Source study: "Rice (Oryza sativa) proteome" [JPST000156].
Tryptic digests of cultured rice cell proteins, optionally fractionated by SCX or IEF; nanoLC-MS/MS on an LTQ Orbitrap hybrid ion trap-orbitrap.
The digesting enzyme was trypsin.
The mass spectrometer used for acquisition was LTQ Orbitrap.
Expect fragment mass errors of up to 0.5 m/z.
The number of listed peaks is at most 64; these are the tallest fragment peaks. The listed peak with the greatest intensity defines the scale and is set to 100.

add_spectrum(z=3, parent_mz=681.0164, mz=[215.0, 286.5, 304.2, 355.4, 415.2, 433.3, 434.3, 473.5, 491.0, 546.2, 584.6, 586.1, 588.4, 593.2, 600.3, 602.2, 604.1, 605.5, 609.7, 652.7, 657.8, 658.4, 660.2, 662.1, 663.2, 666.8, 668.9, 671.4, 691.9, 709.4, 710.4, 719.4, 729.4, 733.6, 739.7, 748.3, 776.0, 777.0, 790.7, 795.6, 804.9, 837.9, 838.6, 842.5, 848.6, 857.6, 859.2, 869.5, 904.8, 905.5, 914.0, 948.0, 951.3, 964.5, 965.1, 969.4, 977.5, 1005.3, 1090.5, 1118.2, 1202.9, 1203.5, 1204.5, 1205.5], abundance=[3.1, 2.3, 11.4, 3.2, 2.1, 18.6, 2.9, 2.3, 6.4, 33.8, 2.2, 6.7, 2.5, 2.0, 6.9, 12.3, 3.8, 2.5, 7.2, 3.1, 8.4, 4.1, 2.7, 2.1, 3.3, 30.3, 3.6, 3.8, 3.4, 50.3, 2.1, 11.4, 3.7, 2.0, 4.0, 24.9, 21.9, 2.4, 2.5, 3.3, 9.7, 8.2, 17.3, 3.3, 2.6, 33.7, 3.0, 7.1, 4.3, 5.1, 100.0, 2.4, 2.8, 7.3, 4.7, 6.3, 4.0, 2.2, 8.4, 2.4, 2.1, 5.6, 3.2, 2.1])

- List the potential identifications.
  ITLYLKDDQLEYLEER, confident

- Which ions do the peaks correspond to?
  215.0 b2, 304.2 y2, 433.3 y3, 434.3 y3 isotope, 546.2 y4, 602.2 b10^2+, 657.8 b11-18^2+, 666.8 b11^2+, 709.4 y5, 710.4 y5 isotope, 719.4 y11^2+, 748.3 b12^2+, 776.0 y12^2+, 804.9 b13^2+, 838.6 y6, 857.6 y13^2+, 869.5 b14^2+, 914.0 y14^2+, 951.3 y7, 964.5 y15^2+, 1090.5 b9, 1203.5 b10, 1204.5 b10 isotope

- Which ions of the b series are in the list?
  b2, b9, b10, b11, b12, b13 and b14.

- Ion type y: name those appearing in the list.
  y2, y3, y4, y5, y6, y7, y11, y12, y13, y14 and y15.

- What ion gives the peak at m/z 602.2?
  m/z 602.2 is labelled b10^2+, which refers to the first 10 residues (ITLYLKDDQL), charge 2+.